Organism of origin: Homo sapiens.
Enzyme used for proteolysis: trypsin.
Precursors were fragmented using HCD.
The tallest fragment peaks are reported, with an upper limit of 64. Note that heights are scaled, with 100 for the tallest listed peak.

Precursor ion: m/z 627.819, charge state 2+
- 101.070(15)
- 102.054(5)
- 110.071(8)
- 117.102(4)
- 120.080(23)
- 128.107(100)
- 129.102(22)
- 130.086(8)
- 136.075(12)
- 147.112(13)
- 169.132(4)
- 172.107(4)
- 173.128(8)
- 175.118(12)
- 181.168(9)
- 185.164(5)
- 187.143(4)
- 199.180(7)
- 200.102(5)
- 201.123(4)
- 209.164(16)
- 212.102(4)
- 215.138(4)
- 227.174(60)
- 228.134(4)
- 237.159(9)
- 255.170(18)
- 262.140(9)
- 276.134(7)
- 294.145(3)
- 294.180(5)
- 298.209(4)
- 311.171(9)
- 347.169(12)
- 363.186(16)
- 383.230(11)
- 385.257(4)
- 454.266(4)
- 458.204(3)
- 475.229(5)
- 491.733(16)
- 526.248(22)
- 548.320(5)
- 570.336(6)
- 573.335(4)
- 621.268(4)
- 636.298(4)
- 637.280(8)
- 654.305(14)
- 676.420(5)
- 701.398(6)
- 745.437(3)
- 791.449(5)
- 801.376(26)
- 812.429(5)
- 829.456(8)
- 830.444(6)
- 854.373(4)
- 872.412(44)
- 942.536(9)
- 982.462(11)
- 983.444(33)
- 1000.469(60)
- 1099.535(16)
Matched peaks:
a1	128.107
a2	227.174
y8	1000.469
y7	872.412
y8-NH3	983.444
y6	801.376
imm(F)	120.080
y1-H2O	129.102
y4	526.248
b2	255.170
y8-H2O^2+	491.733
y9	1099.535
y3	363.186
imm(Q)	101.070
y5	654.305
y1	147.112
imm(Y)	136.075
int(QAF)	347.169
b3	383.230
y8-H2O	982.462
b2-H2O	237.159
y2	262.140
y1-NH3	130.086
y5-NH3	637.280
int(FQ)	276.134
int(QAFQ)	475.229
int(QA)	200.102
y5-H2O	636.298
int(QA-CO)	172.107
int(VQ)	228.134
b4	454.266
Likeliest peptide: (+42.01)-LVQAFQYTDK
Confidence: 99%
Modified residues: acetylation on the N-terminus
Formula: C58H87N13O18
Calculated mass: 1253.6292 Da
Source protein: Peroxiredoxin-4 (PRDX4, Q13162)
Residues: 231-240
Precursor neutral mass: 1253.623 Da
Residues the ladder does not order: none